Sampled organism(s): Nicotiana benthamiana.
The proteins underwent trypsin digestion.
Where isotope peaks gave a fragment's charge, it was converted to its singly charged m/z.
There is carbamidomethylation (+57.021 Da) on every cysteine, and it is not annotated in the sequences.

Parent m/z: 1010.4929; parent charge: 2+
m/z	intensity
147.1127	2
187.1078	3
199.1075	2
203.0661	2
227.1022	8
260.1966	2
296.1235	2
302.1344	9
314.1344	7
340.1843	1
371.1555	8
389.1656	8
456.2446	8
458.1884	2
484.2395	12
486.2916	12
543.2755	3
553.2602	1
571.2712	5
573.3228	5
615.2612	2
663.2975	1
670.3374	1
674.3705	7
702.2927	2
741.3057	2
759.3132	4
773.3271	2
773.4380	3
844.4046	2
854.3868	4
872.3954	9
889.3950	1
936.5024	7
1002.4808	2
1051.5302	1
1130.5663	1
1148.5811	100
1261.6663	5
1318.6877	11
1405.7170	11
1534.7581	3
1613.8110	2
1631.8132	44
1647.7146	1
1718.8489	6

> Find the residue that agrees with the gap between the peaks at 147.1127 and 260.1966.
The residue matching the gap of 113.0839 is leucine or isoleucine (L/I), residue mass 113.0841.

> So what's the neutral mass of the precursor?
2018.971 Da, calculated as (m/z − 1.00728) × 2.

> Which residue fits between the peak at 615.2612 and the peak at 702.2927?
The gap equals 87.0315 and corresponds to serine (S), which has a residue mass of 87.0320.

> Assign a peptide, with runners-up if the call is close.
SDVSPESGIPDYVTSPEIK (firm, 99%)

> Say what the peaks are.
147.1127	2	y1
187.1078	3	internal-VS
199.1075	2	internal-PE-CO
203.0661	2	b2
227.1022	8	internal-PE
260.1966	2	y2
296.1235	2	internal-SPE-H2O
302.1344	9	b3
314.1344	7	internal-SPE
340.1843	1	internal-PEI
371.1555	8	b4-H2O
389.1656	8	b4
456.2446	8	unassigned
458.1884	2	unassigned
484.2395	12	internal-PESGI
486.2916	12	y4
543.2755	3	unassigned
553.2602	1	unassigned
571.2712	5	unassigned
573.3228	5	y5
615.2612	2	b6
663.2975	1	internal-PDYVTS
670.3374	1	unassigned
674.3705	7	y6
702.2927	2	b7
741.3057	2	b8-H2O
759.3132	4	b8
773.3271	2	unassigned
773.4380	3	y7
844.4046	2	a9
854.3868	4	b9-H2O
872.3954	9	b9
889.3950	1	unassigned
936.5024	7	y8
1002.4808	2	unassigned
1051.5302	1	y9
1130.5663	1	y10-H2O
1148.5811	100	y10
1261.6663	5	y11
1318.6877	11	y12
1405.7170	11	y13
1534.7581	3	y14
1613.8110	2	y15-H2O
1631.8132	44	y15
1647.7146	1	unassigned
1718.8489	6	y16

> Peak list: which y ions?
y1, y2, y4, y5, y6, y7, y8, y9, y10, y11, y12, y13, y14, y15 and y16.